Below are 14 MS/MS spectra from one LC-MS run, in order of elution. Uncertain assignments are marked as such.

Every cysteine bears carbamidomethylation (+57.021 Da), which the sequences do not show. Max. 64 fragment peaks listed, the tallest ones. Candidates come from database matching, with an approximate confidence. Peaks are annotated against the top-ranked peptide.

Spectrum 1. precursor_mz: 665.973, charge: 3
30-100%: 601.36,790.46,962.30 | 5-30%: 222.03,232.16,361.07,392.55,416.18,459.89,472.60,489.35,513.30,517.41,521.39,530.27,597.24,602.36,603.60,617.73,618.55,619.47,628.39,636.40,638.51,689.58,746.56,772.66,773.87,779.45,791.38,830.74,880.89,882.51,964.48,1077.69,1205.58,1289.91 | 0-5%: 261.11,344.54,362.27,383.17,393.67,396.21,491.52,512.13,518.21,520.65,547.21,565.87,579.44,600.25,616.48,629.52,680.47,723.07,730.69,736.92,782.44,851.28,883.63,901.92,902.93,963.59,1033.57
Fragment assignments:
- y2, 232.16
- y3, 361.07
- b3, 416.18
- y4, 489.35
- b4-NH3, 513.30
- y9++, 517.41
- b4, 530.27
- y5-H2O, 600.25
- y5-NH3, 601.36
- y5-NH3 isotope, 602.36
- y5, 618.55
- y5 isotope, 619.47
- b12++ or y6, 689.58
- y7, 790.46
- y7 isotope, 791.38
- b15++, 882.51
- b8, 962.30
- y9, 1033.57
- b10, 1205.58
Putative IDs:
- RMQNDTTDNETAEKEGR isolated at M+1, probability 0.99

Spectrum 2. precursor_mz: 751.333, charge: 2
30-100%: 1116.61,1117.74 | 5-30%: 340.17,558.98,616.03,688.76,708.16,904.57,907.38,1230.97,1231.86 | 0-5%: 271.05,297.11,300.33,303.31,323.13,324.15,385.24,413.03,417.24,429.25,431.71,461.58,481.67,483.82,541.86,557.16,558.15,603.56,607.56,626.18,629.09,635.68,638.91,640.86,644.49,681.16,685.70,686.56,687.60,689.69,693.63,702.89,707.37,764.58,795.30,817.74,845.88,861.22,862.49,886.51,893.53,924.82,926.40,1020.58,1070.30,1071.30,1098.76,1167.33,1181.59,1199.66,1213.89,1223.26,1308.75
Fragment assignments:
- b5, 385.24
- y9++, 558.98
- y10++, 616.03
- y5, 688.76
- y5 isotope, 689.69
- y6, 817.74
- y7, 904.57
- y9, 1116.61
- y9 isotope, 1117.74
- b12-NH3, 1181.59
- y10, 1230.97
- y10 isotope, 1231.86
- b13-H2O, 1308.75
Putative IDs:
- GAAANPDSEEQQQR isolated at M+1, probability 0.45
- GAAAN[Deamidated]PDSEEQQQR, probability 0.30
The extra dalton could be deamidation or an isotope peak.

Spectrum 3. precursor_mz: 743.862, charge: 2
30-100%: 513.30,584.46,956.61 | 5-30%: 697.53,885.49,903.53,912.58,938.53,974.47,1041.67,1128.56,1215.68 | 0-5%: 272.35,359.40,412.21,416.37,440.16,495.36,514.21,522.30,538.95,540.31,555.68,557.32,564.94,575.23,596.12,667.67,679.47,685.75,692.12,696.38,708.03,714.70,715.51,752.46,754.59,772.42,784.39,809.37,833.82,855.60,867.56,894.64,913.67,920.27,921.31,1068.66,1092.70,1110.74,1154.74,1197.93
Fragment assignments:
- y2, 272.35
- y4, 416.37
- y5-H2O, 495.36
- y5, 513.30
- y5 isotope, 514.21
- y6, 584.46
- y7, 697.53
- y9, 855.60
- b10-H2O, 885.49
- y10-H2O, 894.64
- b10, 903.53
- y10, 912.58
- y10 isotope, 913.67
- b11-H2O, 956.61
- b11, 974.47
- y11, 1041.67
- b13, 1128.56
- b14, 1215.68
Putative IDs:
- GDSVSQ[Deamidated]GTGLAPGSPR, probability 0.99

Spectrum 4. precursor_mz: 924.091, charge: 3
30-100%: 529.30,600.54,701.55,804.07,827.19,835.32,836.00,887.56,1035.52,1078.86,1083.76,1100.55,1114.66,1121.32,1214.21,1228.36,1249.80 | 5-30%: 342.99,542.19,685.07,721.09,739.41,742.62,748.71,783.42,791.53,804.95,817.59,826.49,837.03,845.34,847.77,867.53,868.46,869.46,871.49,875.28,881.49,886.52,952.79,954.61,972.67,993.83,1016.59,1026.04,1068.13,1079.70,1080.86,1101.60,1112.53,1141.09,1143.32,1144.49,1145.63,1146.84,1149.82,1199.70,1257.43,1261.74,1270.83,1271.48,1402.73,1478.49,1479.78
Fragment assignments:
- y5, 529.30
- y6, 600.54
- y7, 701.55
- b13++, 748.71
- b14-H2O++, 804.07
- y16-H2O++, 826.49
- y16++, 835.32
- y23+++, 847.77
- y24+++, 881.49
- y9, 887.56
- b8-NH3, 954.61
- y10, 1016.59
- b18-H2O++, 1026.04
- b9, 1100.55
- b9 isotope, 1101.60
- b20++, 1121.32
- y11, 1145.63
- b21++, 1149.82
- b22++, 1214.21
- b23++, 1249.80
- y23-H2O++, 1261.74
- y23++, 1270.83
- y13, 1402.73
Putative IDs:
- QTPERTEEEPGLQEEEGETAGEAPR isolated at M+1, probability 0.60
- Q[Deamidated]TPERTEEEPGLQEEEGETAGEAPR, probability 0.35
The extra dalton could be deamidation or an isotope peak.

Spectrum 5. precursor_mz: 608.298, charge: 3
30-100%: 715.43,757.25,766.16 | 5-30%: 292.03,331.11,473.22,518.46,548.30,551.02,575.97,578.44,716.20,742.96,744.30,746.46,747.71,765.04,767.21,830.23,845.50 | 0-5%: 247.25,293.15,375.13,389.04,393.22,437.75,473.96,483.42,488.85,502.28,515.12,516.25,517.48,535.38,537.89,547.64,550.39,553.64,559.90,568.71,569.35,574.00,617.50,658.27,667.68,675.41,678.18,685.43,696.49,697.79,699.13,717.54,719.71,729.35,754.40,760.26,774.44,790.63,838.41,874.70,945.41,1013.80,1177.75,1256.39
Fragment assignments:
- b2, 292.03
- b3, 393.22
- y8++ or b4-NH3, 473.22
- y4, 518.46
- y9++, 537.89
- y5, 617.50
- y12++, 715.43
- b12++, 717.54
- y6, 746.46
- y13-H2O++, 757.25
- y13++, 766.16
- y14++, 830.23
- y7, 874.70
Putative IDs:
- YKTPEEEAKEVEVDR isolated at M+1, probability 0.99

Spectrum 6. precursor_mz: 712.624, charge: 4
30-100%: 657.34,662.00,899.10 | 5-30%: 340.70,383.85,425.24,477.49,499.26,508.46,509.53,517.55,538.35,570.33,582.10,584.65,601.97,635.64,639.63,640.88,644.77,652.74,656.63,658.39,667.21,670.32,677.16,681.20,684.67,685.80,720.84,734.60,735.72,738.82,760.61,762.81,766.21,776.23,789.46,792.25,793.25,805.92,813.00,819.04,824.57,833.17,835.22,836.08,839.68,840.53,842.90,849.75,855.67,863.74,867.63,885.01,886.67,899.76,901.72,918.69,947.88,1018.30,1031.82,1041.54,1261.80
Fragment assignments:
- y8++, 383.85
- y16-H2O++, 720.84
- y8, 766.21
- b25+++, 813.00
- b16-H2O++, 819.04
- y26+++, 855.67
- b17++, 863.74
- y9, 867.63
- b18++, 899.10
- b19++, 947.88
- b21++, 1041.54
- b12, 1261.80
Putative IDs:
- ADPALLNN[Deamidated]HSNLKPAPAAPSTPDAAPAPK, probability 0.25
- ADPALLN[Deamidated]NHSNLKPAPAAPSTPDAAPAPK, probability 0.25
- ADPALLNNHSN[Deamidated]LKPAPAAPSTPDAAPAPK, probability 0.20
The peaks do not settle the modification site.

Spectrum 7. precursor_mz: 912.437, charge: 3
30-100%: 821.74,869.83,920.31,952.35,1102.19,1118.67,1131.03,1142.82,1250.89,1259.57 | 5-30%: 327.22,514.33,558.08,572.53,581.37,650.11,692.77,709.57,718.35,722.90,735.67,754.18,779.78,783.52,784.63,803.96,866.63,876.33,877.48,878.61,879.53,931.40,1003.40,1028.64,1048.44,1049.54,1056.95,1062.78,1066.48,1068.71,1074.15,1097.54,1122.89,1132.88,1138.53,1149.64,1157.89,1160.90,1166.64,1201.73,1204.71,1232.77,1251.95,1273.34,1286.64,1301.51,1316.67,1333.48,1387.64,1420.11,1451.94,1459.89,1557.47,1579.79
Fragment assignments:
- y6, 718.35
- y17++ or b18++, 952.35
- y9, 1003.40
- y19++, 1074.15
- y10, 1118.67
- b21++, 1131.03
- b11-H2O, 1142.82
- b22-H2O++, 1157.89
- b11, 1160.90
- b22++, 1166.64
- y11-H2O, 1201.73
- y22++, 1232.77
- b23-H2O++, 1250.89
- b23++, 1259.57
Putative IDs:
- GDVAFVKDQTVIQ[Deamidated]NTDGNNNEAWAK, probability 0.55
- GDVAFVKDQTVIQN[Deamidated]TDGNNNEAWAK, probability 0.20
- GDVAFVKDQ[Deamidated]TVIQNTDGNNNEAWAK, probability 0.20
The peaks do not settle the modification site.

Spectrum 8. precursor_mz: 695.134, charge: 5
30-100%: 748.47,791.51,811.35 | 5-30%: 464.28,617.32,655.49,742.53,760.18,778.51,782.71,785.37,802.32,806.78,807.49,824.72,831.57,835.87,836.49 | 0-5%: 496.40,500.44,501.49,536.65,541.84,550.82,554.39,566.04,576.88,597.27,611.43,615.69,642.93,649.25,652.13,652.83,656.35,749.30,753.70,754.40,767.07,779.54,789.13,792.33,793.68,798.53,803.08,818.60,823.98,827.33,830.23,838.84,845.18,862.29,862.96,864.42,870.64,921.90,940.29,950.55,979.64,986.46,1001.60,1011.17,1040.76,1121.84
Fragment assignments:
- y4, 496.40
- y5, 597.27
- y17+++, 617.32
- y18+++, 655.49
- y20+++, 748.47
- y21+++, 791.51
- y7, 807.49
- b22+++, 831.57
- y8, 864.42
Putative IDs:
- MVNNGHSFNVEYDDSQDKAVLKDGPLTGTYR isolated at M+1, probability 0.85
- MVNN[Deamidated]GHSFNVEYDDSQDKAVLKDGPLTGTYR, probability 0.05
The extra dalton could be deamidation or an isotope peak.

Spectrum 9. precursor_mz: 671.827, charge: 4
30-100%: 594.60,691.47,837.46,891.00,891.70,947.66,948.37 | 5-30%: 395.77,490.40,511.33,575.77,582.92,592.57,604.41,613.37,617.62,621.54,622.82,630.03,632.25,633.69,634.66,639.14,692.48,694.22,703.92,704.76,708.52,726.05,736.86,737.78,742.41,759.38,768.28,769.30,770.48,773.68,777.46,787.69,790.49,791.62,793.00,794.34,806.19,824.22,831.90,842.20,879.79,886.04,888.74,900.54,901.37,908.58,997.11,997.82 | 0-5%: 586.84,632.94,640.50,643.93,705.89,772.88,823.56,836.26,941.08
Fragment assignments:
- y6++, 395.77
- y3, 490.40
- b10++, 511.33
- b16+++, 594.60
- y4, 604.41
- y5, 691.47
- y5 isotope, 692.48
- y11++, 703.92
- b7, 708.52
- y12++, 768.28
- b14++, 769.30
- y6, 790.49
- y6 isotope, 791.62
- b22+++, 837.46
- y14++, 888.74
- b16++, 891.00
- b9, 908.58
- b17++, 947.66
- b18++, 997.11
Putative IDs:
- LSHPSDAAEIQQMKEDLVSNWER isolated at M+1, probability 0.98

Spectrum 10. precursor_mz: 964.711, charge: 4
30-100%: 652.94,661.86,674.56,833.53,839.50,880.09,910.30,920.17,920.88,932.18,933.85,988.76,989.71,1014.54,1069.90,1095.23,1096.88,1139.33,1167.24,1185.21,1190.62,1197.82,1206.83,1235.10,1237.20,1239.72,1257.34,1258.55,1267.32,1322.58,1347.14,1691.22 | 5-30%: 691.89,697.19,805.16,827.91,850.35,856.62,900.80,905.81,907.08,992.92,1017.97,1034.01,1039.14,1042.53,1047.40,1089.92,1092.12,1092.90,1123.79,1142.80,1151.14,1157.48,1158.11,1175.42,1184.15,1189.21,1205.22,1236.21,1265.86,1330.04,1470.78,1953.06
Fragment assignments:
- b12++, 661.86
- b18++, 992.92
- b19++, 1042.53
- y11, 1096.88
- b21++, 1142.80
- y12, 1197.82
- b23++, 1265.86
- y24++, 1267.32
- b12, 1322.58
- b24++, 1330.04
Putative IDs:
- GSETSHCFTDLSPETDYGVTVFVQTPNLEGPGVSVK isolated at M+1, probability 0.85

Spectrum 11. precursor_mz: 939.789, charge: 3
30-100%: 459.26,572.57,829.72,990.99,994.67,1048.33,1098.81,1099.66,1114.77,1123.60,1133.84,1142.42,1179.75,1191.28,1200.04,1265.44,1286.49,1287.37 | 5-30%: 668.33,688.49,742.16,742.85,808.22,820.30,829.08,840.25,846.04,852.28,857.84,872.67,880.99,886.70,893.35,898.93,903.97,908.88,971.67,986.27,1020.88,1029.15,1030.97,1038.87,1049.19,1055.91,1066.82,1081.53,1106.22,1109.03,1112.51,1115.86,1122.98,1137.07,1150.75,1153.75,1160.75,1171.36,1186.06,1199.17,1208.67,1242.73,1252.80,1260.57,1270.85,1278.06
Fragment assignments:
- y4, 459.26
- y5, 572.57
- y8, 829.72
- b15++, 880.99
- b17++, 994.67
- b19++, 1066.82
- b10, 1160.75
- b21++, 1179.75
- b23++, 1265.44
Putative IDs:
- VTNDARENEMDENLEQVSGIIGNLR isolated at M+1, probability 0.45
- VTNDARENEMDEN[Deamidated]LEQVSGIIGNLR, probability 0.10
- VTNDARENEMDENLEQ[Deamidated]VSGIIGNLR, probability 0.05
- VTN[Deamidated]DARENEMDENLEQVSGIIGNLR, probability 0.05

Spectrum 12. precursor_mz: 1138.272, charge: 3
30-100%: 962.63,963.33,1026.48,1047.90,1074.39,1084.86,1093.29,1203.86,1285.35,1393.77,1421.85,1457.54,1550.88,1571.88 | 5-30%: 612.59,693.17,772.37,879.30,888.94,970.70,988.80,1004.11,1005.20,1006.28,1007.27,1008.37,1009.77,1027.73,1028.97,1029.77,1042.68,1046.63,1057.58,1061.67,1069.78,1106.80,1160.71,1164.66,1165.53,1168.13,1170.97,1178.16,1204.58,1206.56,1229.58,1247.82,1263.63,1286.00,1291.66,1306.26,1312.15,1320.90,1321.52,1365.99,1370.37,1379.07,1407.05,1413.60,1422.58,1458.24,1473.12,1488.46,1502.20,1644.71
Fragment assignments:
- b8, 772.37
- y18++, 962.63
- b19++ or y9-NH3, 970.70
- b20-H2O++, 1005.20
- y20++, 1047.90
- y10, 1084.86
- b23++, 1164.66
- y23++, 1203.86
- y24++, 1285.35
- y25++, 1320.90
- b27-H2O++, 1365.99
- y27++, 1421.85
- y28++, 1457.54
- y14, 1473.12
- y15, 1571.88
- b16, 1644.71
Putative IDs:
- LAGAWASDAYSPQGLRPVVSTEAPPIIFATPTK isolated at M+1, probability 0.40

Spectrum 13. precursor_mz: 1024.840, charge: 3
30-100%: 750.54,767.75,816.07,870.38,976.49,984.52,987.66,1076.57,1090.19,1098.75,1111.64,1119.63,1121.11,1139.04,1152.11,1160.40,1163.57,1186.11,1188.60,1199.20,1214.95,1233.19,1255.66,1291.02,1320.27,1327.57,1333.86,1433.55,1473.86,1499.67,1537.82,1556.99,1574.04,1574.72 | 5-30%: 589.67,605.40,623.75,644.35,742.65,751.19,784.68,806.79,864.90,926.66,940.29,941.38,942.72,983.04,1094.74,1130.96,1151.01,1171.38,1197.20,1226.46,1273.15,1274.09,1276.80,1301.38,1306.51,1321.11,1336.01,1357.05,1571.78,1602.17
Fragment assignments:
- y14++, 750.54
- y15++, 816.07
- y9, 976.49
- y18++, 984.52
- b21++, 1098.75
- y22++, 1199.20
- b23-H2O++, 1233.19
- y23++, 1255.66
- y24++, 1306.51
- y14, 1499.67
Putative IDs:
- SSSTVTLGCLVSSYMPEPVTVTWN[Deamidated]SGALK, probability 0.75

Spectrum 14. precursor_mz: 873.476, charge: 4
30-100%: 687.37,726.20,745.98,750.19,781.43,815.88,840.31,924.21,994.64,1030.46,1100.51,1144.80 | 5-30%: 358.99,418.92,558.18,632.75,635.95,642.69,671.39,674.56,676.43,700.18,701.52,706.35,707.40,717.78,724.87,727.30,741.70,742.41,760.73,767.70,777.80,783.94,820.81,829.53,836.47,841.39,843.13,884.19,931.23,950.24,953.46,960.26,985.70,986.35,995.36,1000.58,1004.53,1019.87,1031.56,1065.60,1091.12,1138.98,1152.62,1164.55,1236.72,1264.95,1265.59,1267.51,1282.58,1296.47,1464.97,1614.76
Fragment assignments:
- y3, 358.99
- y11++, 635.95
- b7, 674.56
- y19+++, 687.37
- y20+++, 724.87
- y13++, 745.98
- y14++, 781.43
- b17++, 815.88
- y18-H2O++ or b11-H2O, 985.70
- y18++, 994.64
- b21++, 1000.58
- y19++, 1030.46
- b32++, 1614.76
Putative IDs:
- IALFGATGNTGLTTLAQAVQAGYEVTVLVRDPSR isolated at M+1, probability 0.85

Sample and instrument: Sample organism: Bos taurus. Sample details: material: brain cortex; health: healthy; treatment: aged (16-24 years). Digest: trypsin. Acquisition details: instrument LTQ Orbitrap, fragmentation CID. The fragment scans are low resolution (about ±0.5 m/z).